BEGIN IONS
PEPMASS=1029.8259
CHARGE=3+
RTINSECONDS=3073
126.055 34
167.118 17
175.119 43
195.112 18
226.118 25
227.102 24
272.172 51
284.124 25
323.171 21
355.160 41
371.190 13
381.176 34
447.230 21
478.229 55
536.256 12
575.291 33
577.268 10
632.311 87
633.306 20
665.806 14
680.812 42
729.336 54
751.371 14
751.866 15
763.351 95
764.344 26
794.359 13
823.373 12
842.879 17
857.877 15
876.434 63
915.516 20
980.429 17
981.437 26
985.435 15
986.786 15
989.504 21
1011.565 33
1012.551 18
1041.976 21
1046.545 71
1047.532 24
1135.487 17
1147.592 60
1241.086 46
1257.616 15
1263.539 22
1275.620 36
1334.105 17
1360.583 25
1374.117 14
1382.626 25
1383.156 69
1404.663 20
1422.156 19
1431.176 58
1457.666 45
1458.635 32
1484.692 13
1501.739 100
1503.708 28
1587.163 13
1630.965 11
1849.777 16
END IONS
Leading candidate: GAPPPGEPGLSHSGSEQPEQTGLLMGGASGGAR selected as M+1, 90%
Modified residues: none | Monoisotopic mass: 3085.4523 Da | Backbone bonds with an ion: 13 of 32 | Organism: Homo sapiens | Precursor neutral mass: 3086.456 Da (M+1 peak) | Order not shown by the fragments: G1-P3, P5-E7, P8-E16, P18-Q20, G22-L23, G27-A28, S29-A32
Fragment matches: 167.118: int. PP-CO | 175.119: y1 | 195.112: int. PP | 226.118: b3 | 227.102: int. EP | 284.124: int. PGE | 323.171: b4 | 355.160: int. EQP | 381.176: int. PPGE | 447.230: y5 | 478.229: int. PPPGE | 575.291: y7 | 632.311: y8 | 729.336: b16(2+) | 751.371: y16(2+) | 751.866: y16(2+)+i | 763.351: y9 | 876.434: y10 | 1046.545: y12 | 1147.592: y13 | 1241.086: y26(2+) | 1422.156: y30-H2O(2+) | 1431.176: y30(2+) | 1457.666: b16 | 1501.739: y16

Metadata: Organism of origin: Homo sapiens. Sample details: clinical group: histologically normal; time: adult; material: retina; extract: basic reversed-phase peptide fractionation; method: basic reversed-phase fractionation, LTQ Orbitrap Elite; fraction: 05. Digestion protease: trypsin. Precursor fragmentation: HCD.